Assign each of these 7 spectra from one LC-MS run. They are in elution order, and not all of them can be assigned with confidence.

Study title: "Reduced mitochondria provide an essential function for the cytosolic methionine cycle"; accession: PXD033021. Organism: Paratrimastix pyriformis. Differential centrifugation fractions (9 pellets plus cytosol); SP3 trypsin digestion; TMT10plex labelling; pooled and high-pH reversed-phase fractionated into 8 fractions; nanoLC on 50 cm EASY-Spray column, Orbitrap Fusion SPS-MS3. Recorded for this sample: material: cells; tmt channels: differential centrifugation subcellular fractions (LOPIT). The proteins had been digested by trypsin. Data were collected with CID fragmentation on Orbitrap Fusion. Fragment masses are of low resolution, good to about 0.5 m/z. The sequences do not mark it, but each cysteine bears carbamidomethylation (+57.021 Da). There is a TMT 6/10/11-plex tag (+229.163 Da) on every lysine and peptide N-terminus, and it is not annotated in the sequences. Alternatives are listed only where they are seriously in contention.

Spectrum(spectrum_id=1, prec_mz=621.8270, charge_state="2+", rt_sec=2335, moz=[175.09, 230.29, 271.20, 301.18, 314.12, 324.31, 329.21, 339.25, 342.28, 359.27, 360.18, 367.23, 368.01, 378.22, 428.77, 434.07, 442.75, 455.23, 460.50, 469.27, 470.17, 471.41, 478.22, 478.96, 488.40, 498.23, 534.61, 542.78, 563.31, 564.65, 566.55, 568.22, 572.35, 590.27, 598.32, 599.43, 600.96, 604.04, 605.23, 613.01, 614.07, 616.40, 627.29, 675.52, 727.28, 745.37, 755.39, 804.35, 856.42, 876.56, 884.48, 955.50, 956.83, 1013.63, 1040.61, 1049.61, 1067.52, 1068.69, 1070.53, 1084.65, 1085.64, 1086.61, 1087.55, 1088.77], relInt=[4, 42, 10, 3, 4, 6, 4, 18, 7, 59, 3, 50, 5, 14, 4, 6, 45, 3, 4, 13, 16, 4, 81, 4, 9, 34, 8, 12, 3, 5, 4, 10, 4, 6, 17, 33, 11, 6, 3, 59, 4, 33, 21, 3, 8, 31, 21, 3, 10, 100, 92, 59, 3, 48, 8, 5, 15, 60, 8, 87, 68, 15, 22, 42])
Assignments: none made
Possible identities: no reliable match

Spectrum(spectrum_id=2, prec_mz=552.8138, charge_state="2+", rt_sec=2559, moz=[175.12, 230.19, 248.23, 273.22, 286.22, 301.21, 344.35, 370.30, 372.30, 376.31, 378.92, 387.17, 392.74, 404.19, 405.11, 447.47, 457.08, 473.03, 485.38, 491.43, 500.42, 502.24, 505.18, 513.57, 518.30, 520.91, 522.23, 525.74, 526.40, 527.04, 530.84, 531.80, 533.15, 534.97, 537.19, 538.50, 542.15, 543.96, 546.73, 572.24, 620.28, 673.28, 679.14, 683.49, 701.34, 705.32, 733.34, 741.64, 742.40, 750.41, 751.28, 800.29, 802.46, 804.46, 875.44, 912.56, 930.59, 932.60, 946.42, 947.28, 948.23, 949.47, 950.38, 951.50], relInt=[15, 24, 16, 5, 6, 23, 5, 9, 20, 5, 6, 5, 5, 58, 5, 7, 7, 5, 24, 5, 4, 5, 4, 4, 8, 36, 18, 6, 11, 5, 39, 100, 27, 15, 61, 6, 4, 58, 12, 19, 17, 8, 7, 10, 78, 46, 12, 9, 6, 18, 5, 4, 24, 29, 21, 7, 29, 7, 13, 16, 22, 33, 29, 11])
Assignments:
* 175.12 = y1 +R
* 404.19 = y3 +TQ
* 533.15 = y4 +E
* 620.28 = y5 +S
* 733.34 = y6 +L
* 804.46 = y7 +A
* 301.21 = b1 +A
* 372.30 = b2 +A
* 485.38 = b3 +L
* 572.24 = b4 +S
* 701.34 = b5 +E
* 802.46 = b6 +T
* 930.59 = b7 +Q
* 286.22 = y2-NH3
* 387.17 = y3-NH3
* 683.49 = b5-H2O
* 912.56 = b7-H2O
* 273.22 = a1
* 344.35 = a2
* 543.96 = prec-H2O²⁺
* 405.11 = y3 isotope
Possible identities:
* AALSETQR | 0.95
Modifications: only the fixed ones
Calculated monoisotopic mass: 1103.6138 Da
Backbone bonds with an ion: 7 of 7

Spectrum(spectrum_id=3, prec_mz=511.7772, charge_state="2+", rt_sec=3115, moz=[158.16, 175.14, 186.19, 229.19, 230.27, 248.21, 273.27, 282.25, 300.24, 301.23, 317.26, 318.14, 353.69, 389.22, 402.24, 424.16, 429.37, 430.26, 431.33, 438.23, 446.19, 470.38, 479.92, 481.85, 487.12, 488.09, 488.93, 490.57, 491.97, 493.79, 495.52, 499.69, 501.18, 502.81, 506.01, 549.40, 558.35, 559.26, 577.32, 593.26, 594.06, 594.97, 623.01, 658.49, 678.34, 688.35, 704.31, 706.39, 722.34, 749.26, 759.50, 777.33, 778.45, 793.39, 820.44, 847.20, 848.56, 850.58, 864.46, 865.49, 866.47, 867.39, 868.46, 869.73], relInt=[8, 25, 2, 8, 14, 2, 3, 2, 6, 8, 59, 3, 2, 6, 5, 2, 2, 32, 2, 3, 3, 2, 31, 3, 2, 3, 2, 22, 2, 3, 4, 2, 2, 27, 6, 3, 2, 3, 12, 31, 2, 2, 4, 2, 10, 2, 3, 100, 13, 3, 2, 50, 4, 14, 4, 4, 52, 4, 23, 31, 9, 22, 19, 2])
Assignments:
* 175.14 = y1 +R
* 317.26 = y3 +AA
* 446.19 = y4 +E
* 593.26 = y5 +F
* 722.34 = y6 +E
* 301.23 = b1 +A
* 430.26 = b2 +E
* 577.32 = b3 +F
* 706.39 = b4 +E
* 777.33 = b5 +A
* 848.56 = b6 +A
* 158.16 = y1-NH3
* 229.19 = y2-NH3
* 300.24 = y3-NH3
* 704.31 = y6-H2O
* 559.26 = b3-H2O
* 688.35 = b4-H2O
* 759.50 = b5-H2O
* 273.27 = a1
* 402.24 = a2
* 549.40 = a3
* 678.34 = a4
* 820.44 = a6
* 502.81 = prec-H2O²⁺
* 431.33 = b2 isotope
* 594.06 = y5 isotope
* 778.45 = b5 isotope
Possible identities:
* AEFEAAR | 0.95
Modifications: only the fixed ones
Calculated monoisotopic mass: 1021.5395 Da
Backbone bonds with an ion: 6 of 6
Species: Paratrimastix pyriformis

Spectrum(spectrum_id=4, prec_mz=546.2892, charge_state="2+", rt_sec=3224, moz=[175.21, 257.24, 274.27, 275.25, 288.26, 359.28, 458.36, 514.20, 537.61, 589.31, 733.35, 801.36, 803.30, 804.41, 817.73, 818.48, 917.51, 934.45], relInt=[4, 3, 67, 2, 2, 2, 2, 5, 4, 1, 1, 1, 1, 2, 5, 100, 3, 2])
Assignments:
* 175.21 = y1 +R
* 274.27 = y2 +V
* 359.28 = b1 +E
* 458.36 = b2 +V
* 818.48 = b5 +MND
* 917.51 = b6 +V
* 257.24 = y2-NH3
Possible identities:
* EVMNDVR | 0.90
Modifications: only the fixed ones
Calculated monoisotopic mass: 1090.5644 Da
Backbone bonds with an ion: 4 of 6
Species: Paratrimastix pyriformis

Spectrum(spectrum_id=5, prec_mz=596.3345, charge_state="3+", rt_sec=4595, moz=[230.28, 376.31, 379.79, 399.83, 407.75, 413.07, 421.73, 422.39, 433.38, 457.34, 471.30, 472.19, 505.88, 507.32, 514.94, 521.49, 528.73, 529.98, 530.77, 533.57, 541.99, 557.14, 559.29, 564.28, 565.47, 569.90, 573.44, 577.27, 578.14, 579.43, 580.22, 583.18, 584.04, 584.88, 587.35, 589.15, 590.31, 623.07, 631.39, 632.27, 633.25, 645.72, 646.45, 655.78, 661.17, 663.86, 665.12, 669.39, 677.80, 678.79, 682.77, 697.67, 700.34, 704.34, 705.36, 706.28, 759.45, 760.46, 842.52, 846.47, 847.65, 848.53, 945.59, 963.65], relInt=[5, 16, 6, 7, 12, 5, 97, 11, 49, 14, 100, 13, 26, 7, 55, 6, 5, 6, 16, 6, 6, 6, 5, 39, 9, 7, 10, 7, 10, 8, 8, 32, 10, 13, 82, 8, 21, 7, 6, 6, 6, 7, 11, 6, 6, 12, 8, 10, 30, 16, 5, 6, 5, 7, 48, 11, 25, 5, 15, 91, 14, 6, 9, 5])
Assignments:
* 376.31 = y1 +K
* 433.38 = y2 +G
* 759.45 = y4 +YY
* 846.47 = y5 +S
* 945.59 = y6 +V
* 541.99 = y7²⁺ +H
* 577.27 = b3 +YLA
* 705.36 = b4 +Q
* 842.52 = b5 +H
* 421.73 = b5²⁺
* 471.30 = b6²⁺ +V
* 514.94 = b7²⁺ +S
* 677.80 = b9²⁺ +YY
* 579.43 = y3-NH3
* 559.29 = b3-H2O
* 505.88 = b7-H2O²⁺
* 587.35 = b8-H2O²⁺
* 590.31 = prec-H2O³⁺
* 706.28 = b4 isotope
* 760.46 = y4 isotope
* 847.65 = y5 isotope
Possible identities:
* YLAQHVSYYGK | 0.98
Modifications: only the fixed ones
Calculated monoisotopic mass: 1785.9820 Da
Backbone bonds with an ion: 7 of 10
Species: Paratrimastix pyriformis

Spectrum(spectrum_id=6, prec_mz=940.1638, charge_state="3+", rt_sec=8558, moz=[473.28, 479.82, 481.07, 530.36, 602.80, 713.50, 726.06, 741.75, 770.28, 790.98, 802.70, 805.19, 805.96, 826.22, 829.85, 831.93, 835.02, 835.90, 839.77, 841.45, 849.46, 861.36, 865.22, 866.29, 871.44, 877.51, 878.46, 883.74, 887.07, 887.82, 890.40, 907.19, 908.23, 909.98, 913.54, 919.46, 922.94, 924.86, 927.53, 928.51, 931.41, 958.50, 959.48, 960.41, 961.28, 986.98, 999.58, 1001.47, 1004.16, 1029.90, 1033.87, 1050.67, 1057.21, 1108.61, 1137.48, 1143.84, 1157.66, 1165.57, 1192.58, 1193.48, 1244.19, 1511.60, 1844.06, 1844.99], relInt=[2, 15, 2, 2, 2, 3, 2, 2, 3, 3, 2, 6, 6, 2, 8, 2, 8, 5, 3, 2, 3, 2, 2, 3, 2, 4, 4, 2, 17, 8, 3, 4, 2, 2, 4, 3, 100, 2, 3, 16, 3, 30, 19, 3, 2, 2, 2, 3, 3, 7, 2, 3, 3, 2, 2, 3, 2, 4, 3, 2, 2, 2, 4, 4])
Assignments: none made
Possible identities: unidentified

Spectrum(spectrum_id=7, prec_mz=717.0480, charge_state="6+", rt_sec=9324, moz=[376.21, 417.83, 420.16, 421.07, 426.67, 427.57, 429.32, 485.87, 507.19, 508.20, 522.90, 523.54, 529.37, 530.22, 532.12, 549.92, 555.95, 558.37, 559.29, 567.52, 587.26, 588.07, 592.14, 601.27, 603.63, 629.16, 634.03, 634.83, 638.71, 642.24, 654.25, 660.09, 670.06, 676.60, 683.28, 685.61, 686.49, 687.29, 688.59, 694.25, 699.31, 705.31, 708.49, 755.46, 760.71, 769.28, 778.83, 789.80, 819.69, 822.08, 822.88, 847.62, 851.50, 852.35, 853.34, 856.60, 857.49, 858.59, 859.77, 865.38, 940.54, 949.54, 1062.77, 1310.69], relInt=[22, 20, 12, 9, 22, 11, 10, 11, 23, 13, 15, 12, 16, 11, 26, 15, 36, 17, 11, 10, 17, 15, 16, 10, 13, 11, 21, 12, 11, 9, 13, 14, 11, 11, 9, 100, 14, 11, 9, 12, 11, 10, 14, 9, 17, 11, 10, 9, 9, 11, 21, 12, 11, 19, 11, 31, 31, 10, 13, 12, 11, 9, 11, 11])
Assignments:
* 376.21 = y1 +K
* 507.19 = y2 +M
* 654.25 = y3 +F
* 755.46 = y4 +T
* 852.35 = y5 +P
* 426.67 = y5²⁺
* 699.31 = b5
* 857.49 = b7 +SA
* 685.61 = b12²⁺
* 853.34 = y5 isotope
* 858.59 = b7 isotope
Possible identities:
* ALLATSALSAQLADSSPAPAAPSSGPTDGSNQAPLPTFMK | 0.90
Modifications: only the fixed ones
Calculated monoisotopic mass: 4296.2353 Da
Backbone bonds with an ion: 8 of 39
Species: Paratrimastix pyriformis